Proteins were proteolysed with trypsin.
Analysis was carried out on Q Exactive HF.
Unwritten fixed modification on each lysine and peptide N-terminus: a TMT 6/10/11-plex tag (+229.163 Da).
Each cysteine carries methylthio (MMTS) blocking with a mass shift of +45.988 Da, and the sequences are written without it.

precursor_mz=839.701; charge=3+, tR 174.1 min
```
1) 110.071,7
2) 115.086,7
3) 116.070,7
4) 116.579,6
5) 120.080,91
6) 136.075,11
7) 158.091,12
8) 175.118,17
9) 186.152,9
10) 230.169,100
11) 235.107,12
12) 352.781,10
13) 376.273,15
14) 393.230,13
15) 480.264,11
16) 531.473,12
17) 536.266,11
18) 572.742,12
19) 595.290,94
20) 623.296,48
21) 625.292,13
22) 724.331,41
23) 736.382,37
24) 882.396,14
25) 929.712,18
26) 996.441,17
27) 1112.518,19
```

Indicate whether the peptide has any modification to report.
Yes, list oxidation on M8.

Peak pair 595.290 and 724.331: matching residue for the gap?
The observed gap, 129.041, agrees with the residue mass of glutamate (E), 129.043.

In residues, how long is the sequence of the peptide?
Residue count: 19.

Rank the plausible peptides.
YSDETGNM(ox)DFDNFISCLVR (99%)

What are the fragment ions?
y1 = 175.118, y4 = 536.266, y5 = 623.296, y6 = 736.382, y9 = 1112.518, b1 = 393.230, b2 = 480.264, b3 = 595.290, b4 = 724.331, b6 = 882.396, b7 = 996.441, y1-NH3 = 158.091, immonium F = 120.080, immonium Y = 136.075, tag ion = 230.169

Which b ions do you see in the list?
b1, b2, b3, b4, b6 and b7.

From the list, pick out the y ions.
y1, y4, y5, y6 and y9.